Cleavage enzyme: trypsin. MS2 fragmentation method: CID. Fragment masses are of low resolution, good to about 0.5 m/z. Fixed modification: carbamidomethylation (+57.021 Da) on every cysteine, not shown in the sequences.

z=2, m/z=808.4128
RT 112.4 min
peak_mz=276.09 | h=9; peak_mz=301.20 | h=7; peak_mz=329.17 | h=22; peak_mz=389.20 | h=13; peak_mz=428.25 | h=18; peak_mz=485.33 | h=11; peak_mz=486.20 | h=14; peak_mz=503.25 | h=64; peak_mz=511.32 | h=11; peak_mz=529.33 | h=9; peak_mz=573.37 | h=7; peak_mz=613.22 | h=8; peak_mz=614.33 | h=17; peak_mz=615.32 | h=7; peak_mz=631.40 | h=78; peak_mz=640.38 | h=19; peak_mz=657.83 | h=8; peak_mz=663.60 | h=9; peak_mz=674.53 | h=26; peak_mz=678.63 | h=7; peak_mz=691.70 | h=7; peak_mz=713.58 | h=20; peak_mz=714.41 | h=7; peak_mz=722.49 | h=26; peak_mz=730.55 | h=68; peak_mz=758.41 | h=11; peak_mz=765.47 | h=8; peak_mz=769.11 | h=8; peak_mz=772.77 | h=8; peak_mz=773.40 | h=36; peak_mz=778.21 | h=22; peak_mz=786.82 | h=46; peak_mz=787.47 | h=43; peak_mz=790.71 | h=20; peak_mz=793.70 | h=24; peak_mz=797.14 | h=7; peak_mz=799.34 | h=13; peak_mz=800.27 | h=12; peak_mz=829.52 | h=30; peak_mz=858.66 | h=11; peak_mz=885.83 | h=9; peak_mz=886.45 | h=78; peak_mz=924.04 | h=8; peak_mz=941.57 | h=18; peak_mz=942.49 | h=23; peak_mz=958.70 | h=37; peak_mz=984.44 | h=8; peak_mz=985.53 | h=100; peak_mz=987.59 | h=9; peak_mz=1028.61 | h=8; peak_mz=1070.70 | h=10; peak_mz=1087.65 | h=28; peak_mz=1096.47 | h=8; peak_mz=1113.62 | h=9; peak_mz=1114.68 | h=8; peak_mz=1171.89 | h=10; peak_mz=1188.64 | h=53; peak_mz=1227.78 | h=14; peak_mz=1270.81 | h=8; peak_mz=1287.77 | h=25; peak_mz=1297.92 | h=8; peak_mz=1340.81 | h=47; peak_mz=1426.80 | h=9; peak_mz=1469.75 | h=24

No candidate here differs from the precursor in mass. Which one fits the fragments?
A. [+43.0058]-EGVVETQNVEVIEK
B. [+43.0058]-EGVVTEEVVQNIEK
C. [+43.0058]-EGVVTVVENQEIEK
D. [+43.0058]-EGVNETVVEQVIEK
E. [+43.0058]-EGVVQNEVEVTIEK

B
Matched b and y ions per candidate: 13 for A, 22 for B, 12 for C, 9 for D and 11 for E.

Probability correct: 0.90
What each peak is: y2 276.09; a3 301.20; b3 329.17; y3 389.20; b4 428.25; y4-H2O 485.33; y4-NH3 486.20; y4 503.25; b5-H2O 511.32; b5 529.33; y5-NH3 614.33; y5-NH3 M+1 615.32; y5 631.40; b6-H2O 640.38; y13^2 722.49; y6 730.55; b7 787.47; precursor-H2O^2 799.34; y7 829.52; b8 886.45; y8-NH3 941.57; y8 958.70; b9 985.53; y9 1087.65; b10-NH3 1096.47; b10 1113.62; y10 1188.64; y11-NH3 1270.81; y11 1287.77; b12 1340.81; y13-NH3 1426.80; b13 1469.75